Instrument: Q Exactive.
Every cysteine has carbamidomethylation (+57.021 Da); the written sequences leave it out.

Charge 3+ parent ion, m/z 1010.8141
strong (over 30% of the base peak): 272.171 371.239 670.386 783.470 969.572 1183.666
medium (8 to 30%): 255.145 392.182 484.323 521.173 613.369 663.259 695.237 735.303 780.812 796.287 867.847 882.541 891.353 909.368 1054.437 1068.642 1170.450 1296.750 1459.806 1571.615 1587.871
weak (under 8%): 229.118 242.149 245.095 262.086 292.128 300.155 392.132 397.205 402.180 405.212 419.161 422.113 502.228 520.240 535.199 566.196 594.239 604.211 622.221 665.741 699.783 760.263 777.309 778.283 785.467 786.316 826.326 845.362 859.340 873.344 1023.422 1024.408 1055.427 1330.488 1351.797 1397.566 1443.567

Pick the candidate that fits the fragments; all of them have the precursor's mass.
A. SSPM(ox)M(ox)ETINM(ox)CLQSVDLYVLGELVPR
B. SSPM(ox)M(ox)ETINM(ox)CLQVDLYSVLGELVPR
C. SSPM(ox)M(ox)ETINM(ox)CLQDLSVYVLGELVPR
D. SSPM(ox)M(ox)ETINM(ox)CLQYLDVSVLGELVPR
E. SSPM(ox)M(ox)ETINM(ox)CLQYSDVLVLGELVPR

Option D. How many b and y ions does each candidate match? 19 for A, 20 for B, 19 for C, 23 for D and 20 for E.

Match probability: 99%
Assigned peaks: 272.171 = y(2)+ | 371.239 = y(3)+ | 484.323 = y(4)+ | 613.369 = y(5)+ | 670.386 = y(6)+ | 783.470 = y(7)+ | 882.541 = y(8)+ | 969.572 = y(9)+ | 1068.642 = y(10)+ | 1183.666 = y(11)+ | 1296.750 = y(12)+ | 1459.806 = y(13)+ | 1587.871 = y(14)+ | 419.161 = b(4)+ | 566.196 = b(5)+ | 695.237 = b(6)+ | 796.287 = b(7)+ | 909.368 = b(8)+ | 1023.422 = b(9)+ | 1170.450 = b(10)+ | 1330.488 = b(11)+ | 1443.567 = b(12)+ | 1571.615 = b(13)+ | 255.145 = y(2)-NH3+ | 778.283 = b(7)-H2O+ | 845.362 = b(8)-CH4SO+ | 891.353 = b(8)-H2O+ | 229.118 = int. LD | 242.149 = int. LQ | 245.095 = int. PM(ox) | 262.086 = int. NM(ox) | 292.128 = int. QY | 300.155 = int. LGE | 392.132 = int. PM(ox)M(ox) | 392.182 = int. YLD | 402.180 = int. CLQ | 405.212 = int. LQY | 422.113 = int. NM(ox)C | 520.240 = int. QYLD | 521.173 = int. PM(ox)M(ox)E | 535.199 = int. INM(ox)C | 622.221 = int. PM(ox)M(ox)ET | 735.303 = int. PM(ox)M(ox)ETI